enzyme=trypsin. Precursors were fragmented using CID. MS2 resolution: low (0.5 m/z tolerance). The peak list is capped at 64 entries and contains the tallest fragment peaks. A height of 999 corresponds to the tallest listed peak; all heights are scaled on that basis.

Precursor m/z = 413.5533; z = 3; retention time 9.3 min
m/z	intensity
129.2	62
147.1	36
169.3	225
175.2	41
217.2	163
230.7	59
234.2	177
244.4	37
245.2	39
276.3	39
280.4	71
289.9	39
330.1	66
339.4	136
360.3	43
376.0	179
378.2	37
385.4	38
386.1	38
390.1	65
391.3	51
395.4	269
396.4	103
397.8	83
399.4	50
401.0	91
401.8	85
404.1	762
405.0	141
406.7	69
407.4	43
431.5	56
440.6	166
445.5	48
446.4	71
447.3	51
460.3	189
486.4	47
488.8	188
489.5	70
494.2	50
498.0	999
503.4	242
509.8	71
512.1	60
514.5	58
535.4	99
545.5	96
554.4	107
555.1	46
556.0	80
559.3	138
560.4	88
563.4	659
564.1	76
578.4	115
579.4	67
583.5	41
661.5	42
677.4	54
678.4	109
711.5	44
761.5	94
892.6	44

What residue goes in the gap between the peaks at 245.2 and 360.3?
Measured gap 115.1 versus residue mass 115.0: a match to aspartate (D).

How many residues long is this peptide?
A total of 10 residues.

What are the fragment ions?
147.1 y1 | 217.2 a2 or y2-NH3 | 234.2 y2 | 245.2 b2 | 360.3 b3 | 376.0 y9+++ or y6++ | 440.6 y7++ | 460.3 y4 | 488.8 y8-H2O++ | 498.0 y8++ | 503.4 b8++ | 554.4 y9-H2O++ | 563.4 y9++ | 761.5 b6-H2O

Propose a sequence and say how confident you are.
LMDKYKPESK, 99%

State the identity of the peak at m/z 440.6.
m/z 440.6 is due to y7++, that is, the last 7 residues (KYKPESK), charge 2+.